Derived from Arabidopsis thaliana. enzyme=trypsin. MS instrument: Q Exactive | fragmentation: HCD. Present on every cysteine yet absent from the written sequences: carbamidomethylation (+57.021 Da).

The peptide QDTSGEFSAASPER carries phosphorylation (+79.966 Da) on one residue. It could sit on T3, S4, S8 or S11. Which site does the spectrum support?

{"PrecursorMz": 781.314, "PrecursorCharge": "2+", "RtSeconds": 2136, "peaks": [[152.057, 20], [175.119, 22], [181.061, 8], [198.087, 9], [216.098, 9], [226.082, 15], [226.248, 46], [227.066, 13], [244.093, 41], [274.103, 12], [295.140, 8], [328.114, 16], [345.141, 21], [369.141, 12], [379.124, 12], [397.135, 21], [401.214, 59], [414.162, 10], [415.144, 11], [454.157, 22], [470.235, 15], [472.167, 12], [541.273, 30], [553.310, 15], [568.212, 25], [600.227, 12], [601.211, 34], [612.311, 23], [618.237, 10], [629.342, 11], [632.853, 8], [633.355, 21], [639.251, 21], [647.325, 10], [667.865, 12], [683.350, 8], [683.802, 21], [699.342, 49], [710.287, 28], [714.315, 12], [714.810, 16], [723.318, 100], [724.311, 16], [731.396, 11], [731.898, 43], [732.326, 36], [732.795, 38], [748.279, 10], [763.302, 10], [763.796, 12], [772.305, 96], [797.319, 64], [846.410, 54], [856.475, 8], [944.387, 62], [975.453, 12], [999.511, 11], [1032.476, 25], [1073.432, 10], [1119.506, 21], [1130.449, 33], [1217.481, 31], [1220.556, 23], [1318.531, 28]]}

S11 is the site: QDTSGEFSAAS(+79.97)PER. It is S11, and not S8, that fits y4+ at 568.212, y5+ at 639.251 and y6+ at 710.287. A fit to y7+ at 797.319, y8+ at 944.387 and y10+ at 1130.449 is obtained with S11 and not with S4. S11, not T3, is consistent with y7+ at 797.319, y8+ at 944.387 and y10+ at 1130.449.

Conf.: almost certain, 99%
Identified fragments: {"y1+": 175.119, "y3+": 401.214, "y4+": 568.212, "y5+": 639.251, "y6+": 710.287, "y7+": 797.319, "y8+": 944.387, "y9+": 1073.432, "y10+": 1130.449, "y11+": 1217.481, "y12+": 1318.531, "b2+": 244.093, "b3+": 345.141, "b6+": 618.237, "y4-H3PO4+": 470.235, "y5-H3PO4+": 541.273, "y6-H3PO4+": 612.311, "y7-H3PO4+": 699.342, "y8-H3PO4+": 846.410, "y9-H3PO4+": 975.453, "y10-H3PO4+": 1032.476, "y11-H3PO4+": 1119.506, "y12-H3PO4+": 1220.556, "b2-H2O+": 226.082, "b2-NH3+": 227.066, "b3-NH3+": 328.114, "b4-H2O+": 414.162, "b4-NH3+": 415.144, "b5-NH3+": 472.167, "b6-H2O+": 600.227, "b6-NH3+": 601.211, "b7-NH3+": 748.279, "a2+": 216.098, "parent-H3PO4++": 732.326, "parent-H2O++": 772.305, "SGE internal": 274.103}